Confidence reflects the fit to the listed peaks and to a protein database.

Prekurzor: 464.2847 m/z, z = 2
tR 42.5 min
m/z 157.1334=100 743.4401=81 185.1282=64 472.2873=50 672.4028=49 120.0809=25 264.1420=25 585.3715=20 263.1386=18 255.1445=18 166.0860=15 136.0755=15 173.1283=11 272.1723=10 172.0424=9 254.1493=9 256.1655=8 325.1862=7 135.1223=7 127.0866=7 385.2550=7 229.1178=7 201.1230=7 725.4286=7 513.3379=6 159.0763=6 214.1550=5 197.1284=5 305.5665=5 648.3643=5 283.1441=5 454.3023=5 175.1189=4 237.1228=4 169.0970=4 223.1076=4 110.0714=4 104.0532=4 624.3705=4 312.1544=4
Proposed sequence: ALASISLPR
Probability: 0.99
Calculated monoisotopic mass: 926.5549 Da
Precursor mass error: -0.1 ppm
Bonds covered: 7 of 8
From protein: Myeloperoxidase (Mpo, P11247)
Residues: 667-675
Cleavage: one end was not made by the enzyme
Peak labels: 157.1334 a2+, 159.0763 AS internal, 173.1283 SI-CO internal, 175.1189 y1+, 185.1282 b2+, 201.1230 SI internal, 255.1445 y2-NH3+, 256.1655 b3+, 272.1723 y2+, 325.1862 b4-H2O+, 385.2550 y3+, 472.2873 y4+, 585.3715 y5+, 672.4028 y6+, 725.4286 y7-H2O+, 743.4401 y7+

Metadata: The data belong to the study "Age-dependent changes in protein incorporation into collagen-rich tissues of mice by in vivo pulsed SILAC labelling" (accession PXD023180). Taxonomy: Mus musculus. The digestion used trypsin. Spectra were acquired by HCD fragmentation.